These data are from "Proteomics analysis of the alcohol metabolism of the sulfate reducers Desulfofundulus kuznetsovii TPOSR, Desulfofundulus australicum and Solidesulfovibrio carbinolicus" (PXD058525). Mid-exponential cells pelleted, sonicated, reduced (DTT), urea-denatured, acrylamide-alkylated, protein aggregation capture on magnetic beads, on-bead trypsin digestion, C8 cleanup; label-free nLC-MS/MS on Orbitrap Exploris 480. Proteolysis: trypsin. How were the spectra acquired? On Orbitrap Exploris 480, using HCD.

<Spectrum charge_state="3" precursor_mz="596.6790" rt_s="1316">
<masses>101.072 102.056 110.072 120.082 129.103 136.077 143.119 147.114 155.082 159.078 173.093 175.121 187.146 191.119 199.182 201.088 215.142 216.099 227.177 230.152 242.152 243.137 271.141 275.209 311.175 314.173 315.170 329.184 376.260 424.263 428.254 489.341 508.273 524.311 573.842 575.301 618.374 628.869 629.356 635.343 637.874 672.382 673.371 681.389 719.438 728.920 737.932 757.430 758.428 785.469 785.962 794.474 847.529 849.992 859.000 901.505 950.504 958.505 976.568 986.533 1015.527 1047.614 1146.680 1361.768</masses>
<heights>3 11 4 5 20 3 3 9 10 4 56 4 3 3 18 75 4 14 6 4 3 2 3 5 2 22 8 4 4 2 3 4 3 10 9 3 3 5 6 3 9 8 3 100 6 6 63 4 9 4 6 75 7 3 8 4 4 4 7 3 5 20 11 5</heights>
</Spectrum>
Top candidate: AELISQVAEKTELTKK
Probability: 99%
Modifications: none | Chemical formula: C78H138N20O27 | Monoisotopic mass: 1787.0040 Da | Precursor mass error: +6.2 ppm | Explained intensity: 88% | Backbone bonds with an ion: 14 of 15 | From protein: DNA-binding protein HU-beta (SAMN02745218_00096, A0A1M4SEF2) | Location: 4-19
Marked peaks: 147.114 is y1 | 275.209 is y2 | 376.260 is y3 | 489.341 is y4 | 719.438 is y6 | 847.529 is y7 | 976.568 is y8 | 1047.614 is y9 | 524.311 is y9^2 | 1146.680 is y10 | 573.842 is y10^2 | 637.874 is y11^2 | 1361.768 is y12 | 681.389 is y12^2 | 737.932 is y13^2 | 794.474 is y14^2 | 859.000 is y15^2 | 201.088 is b2 | 314.173 is b3 | 129.103 is y1-H2O | 628.869 is y11-H2O^2 | 629.356 is y11-NH3^2 | 672.382 is y12-H2O^2 | 728.920 is y13-H2O^2 | 785.469 is y14-H2O^2 | 785.962 is y14-NH3^2 | 849.992 is y15-H2O^2 | 173.093 is a2 | 187.146 is internal LT-CO | 199.182 is internal LI-CO | 215.142 is internal LT | 216.099 is internal SQ | 227.177 is internal LI | 230.152 is internal KT | 243.137 is internal EL | 311.175 is internal ISQ-H2O | 315.170 is internal SQV | 329.184 is internal ISQ | 428.254 is internal ISQV | 101.072 is Imm-Q | 102.056 is Imm-E